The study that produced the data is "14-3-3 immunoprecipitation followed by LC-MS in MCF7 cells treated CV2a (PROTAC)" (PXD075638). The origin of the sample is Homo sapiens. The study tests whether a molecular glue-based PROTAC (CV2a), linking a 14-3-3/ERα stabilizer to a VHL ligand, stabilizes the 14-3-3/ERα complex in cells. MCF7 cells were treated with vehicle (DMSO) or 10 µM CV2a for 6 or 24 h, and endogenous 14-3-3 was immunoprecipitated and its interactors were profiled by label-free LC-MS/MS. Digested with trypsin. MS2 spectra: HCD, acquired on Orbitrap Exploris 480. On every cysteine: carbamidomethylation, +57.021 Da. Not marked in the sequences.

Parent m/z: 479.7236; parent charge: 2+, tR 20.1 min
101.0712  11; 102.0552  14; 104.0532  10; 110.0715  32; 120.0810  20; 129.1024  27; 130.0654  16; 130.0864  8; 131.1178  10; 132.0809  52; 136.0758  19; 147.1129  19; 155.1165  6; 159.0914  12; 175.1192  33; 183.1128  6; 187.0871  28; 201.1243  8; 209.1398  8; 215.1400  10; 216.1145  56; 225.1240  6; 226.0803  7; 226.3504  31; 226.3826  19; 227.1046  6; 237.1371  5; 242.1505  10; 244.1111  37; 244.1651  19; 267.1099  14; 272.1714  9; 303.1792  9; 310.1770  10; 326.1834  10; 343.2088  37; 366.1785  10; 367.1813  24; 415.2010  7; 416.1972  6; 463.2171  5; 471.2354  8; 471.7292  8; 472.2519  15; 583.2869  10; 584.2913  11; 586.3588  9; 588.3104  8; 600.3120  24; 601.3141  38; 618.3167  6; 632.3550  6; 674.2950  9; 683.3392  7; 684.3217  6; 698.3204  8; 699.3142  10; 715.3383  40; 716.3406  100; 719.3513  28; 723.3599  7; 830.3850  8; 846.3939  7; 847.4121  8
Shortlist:
1. GWDQEPAR, probability 0.99
Chemical formula: C41H59N13O14 | Theoretical neutral mass: 957.4304 Da | From protein: Lipolysis-stimulated lipoprotein receptor (LSR, Q86X29) | Location: 470-477 | Protein's organism: Homo sapiens
Marked peaks: imm(Q) (101.0712), imm(E) (102.0552), imm(W) (159.0914), y1 (175.1192), a2 (216.1145), b2 (244.1111), y3-17 (326.1834), y3 (343.2088), y4 (472.2519), y5-17 (583.2869), y5 (600.3120), y6 (715.3383)